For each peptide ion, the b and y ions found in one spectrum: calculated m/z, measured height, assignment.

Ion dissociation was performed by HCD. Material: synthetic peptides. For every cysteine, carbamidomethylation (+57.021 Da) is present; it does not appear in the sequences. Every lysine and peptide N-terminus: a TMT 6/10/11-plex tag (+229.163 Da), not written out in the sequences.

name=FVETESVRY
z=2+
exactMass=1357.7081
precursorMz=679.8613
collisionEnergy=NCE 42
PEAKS
[182.081]=6 = y1
[338.182]=13 = y2
[377.239]=81 = b1
[437.251]=4 = y3
[476.307]=53 = b2
[524.283]=44 = y4
[589.324]=11 = b8(2+)
[605.350]=100 = b3
[653.325]=10 = y5
[706.397]=61 = b4
[754.373]=38 = y6
[835.440]=80 = b5
[883.416]=18 = y7
[922.472]=59 = b6
[982.484]=24 = y8
$$$$

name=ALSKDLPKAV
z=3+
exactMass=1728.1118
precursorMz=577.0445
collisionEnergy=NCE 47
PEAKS
[118.086]=1 = y1
[189.123]=1 = y2
[301.207]=56 = b1
[414.291]=29 = b2
[429.794]=6 = b4(2+)
[487.308]=100 = b5(2+)
[501.323]=15 = b3
[543.850]=11 = b6(2+)
[546.381]=10 = y3
[592.376]=3 = b7(2+)
[643.434]=57 = y4
[658.421]=3 = y8(2+)
[714.963]=3 = y9(2+)
[756.518]=18 = y5
[858.581]=1 = b4
[871.545]=5 = y6
[973.608]=15 = b5
[1086.692]=2 = b6
$$$$

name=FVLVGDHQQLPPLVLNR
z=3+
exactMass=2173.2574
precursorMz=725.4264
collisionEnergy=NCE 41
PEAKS
[175.119]=14 = y1
[289.162]=5 = y2
[356.229]=5 = y6(2+)
[377.239]=23 = b1
[402.246]=7 = y3
[404.756]=8 = y7(2+)
[476.307]=36 = b2
[499.287]=33 = b7(2+)
[501.314]=9 = y4
[563.316]=42 = b8(2+)
[589.391]=47 = b3
[614.398]=7 = y5
[627.346]=15 = b9(2+)
[683.888]=3 = b10(2+)
[688.460]=25 = b4
[711.451]=27 = y6
[745.481]=11 = b5
[808.504]=100 = y7
[860.508]=95 = b6
[921.588]=18 = y8
[997.567]=10 = b7
[1049.647]=13 = y9
[1125.625]=2 = b8
[1177.705]=5 = y10
[1253.684]=1 = b9
$$$$